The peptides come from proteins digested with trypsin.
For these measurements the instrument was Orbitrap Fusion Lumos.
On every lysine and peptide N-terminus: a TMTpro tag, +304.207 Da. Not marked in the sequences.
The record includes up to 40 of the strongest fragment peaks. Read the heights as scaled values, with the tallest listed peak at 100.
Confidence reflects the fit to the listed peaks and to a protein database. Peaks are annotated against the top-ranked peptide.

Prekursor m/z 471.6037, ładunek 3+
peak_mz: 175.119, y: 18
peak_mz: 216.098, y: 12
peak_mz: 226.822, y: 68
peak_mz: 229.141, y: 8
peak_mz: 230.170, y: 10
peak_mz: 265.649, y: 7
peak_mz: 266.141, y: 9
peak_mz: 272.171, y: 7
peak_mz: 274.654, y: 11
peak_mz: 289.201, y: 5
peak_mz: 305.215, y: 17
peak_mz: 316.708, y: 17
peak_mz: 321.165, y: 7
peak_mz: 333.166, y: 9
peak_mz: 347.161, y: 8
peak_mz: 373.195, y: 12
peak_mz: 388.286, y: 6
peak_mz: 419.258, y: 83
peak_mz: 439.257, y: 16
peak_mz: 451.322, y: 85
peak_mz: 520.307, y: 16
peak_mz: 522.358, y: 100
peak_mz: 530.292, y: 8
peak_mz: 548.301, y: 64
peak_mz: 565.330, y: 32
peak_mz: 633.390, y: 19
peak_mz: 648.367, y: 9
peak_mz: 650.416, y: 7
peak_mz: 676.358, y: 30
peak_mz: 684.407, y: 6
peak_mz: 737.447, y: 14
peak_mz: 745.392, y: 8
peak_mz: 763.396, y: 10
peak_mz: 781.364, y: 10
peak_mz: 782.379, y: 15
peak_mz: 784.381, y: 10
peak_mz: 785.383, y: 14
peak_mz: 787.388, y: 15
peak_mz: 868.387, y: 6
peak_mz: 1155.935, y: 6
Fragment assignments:
| m/z | ion |
|---|---|
| 451.322 | y(1) +K |
| 522.358 | y(2) +A |
| 650.416 | y(3) +Q |
| 737.447 | y(4) +S |
| 419.258 | b(1) +N |
| 548.301 | b(2) +E |
| 676.358 | b(3) +Q |
| 763.396 | b(4) +S |
| 633.390 | y(3)-NH3 |
| 530.292 | b(2)-H2O |
| 520.307 | a(2) |
| 648.367 | a(3) |
| 216.098 | QS internal |
| 305.215 | cleaved tag |
Sequences that fit:
1. NEQSQAK: 99%
PTMs: only the fixed ones | Molecular formula: C47[13C]14H103N13[15N]4O20 | Monoisotopic mass: 1411.7916 Da | Precursor error: -1.7 ppm | Bonds covered: 6 of 6 | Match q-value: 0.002 | Precursor neutral mass: 1411.789 Da